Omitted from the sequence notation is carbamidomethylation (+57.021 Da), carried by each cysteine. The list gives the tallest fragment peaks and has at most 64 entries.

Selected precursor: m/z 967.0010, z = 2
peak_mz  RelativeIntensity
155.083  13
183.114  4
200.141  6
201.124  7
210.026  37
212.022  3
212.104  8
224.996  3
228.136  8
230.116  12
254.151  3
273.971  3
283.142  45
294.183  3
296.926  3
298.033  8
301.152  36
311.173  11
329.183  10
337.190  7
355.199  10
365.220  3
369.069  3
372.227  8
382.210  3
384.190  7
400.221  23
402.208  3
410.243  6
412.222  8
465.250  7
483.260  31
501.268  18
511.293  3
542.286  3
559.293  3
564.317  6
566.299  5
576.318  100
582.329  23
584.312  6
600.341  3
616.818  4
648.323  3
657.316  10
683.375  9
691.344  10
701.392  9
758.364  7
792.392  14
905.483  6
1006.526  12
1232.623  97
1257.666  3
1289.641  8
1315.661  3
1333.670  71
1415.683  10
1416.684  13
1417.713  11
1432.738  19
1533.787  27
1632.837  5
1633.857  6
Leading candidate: ATQVTVTPETLTDPNAFK
Match confidence: 99%
PTMs: none
Explained intensity: 77%
Bond coverage: 12 of 17
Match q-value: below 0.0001
Stretches of unproven order: A1-Q3, P8-E9, P14-N15, F17-K18
Fragment annotation: 576.318 = y5 | 1232.623 = y11 | 1333.670 = y12 | 283.142 = b3-H2O | 301.152 = b3 | 483.260 = b5-H2O | 1533.787 = y14 | 582.329 = b6-H2O | 400.221 = b4 | 1432.738 = y13 | 501.268 = b5 | 792.392 = y7 | 155.083 = b2-H2O | 230.116 = int TQ | 1006.526 = y9 | 311.173 = int TQV-H2O | 329.183 = int TQV | 657.316 = int PETLTD | 691.344 = y6 | 701.392 = b7 | 683.375 = b7-H2O | 372.227 = a4 | 212.104 = int PN | 228.136 = int QV | 201.124 = int VT | 200.141 = int QV-CO | 905.483 = y8 | 616.818 = y11++ | 183.114 = int VT-H2O | 365.220 = y3 | 294.183 = y2 | 382.210 = b4-H2O | 600.341 = b6 | 542.286 = int PETLT | 1315.661 = y12-H2O | 559.293 = y5-NH3

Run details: Cleavage enzyme: trypsin. Acquired on Q Exactive.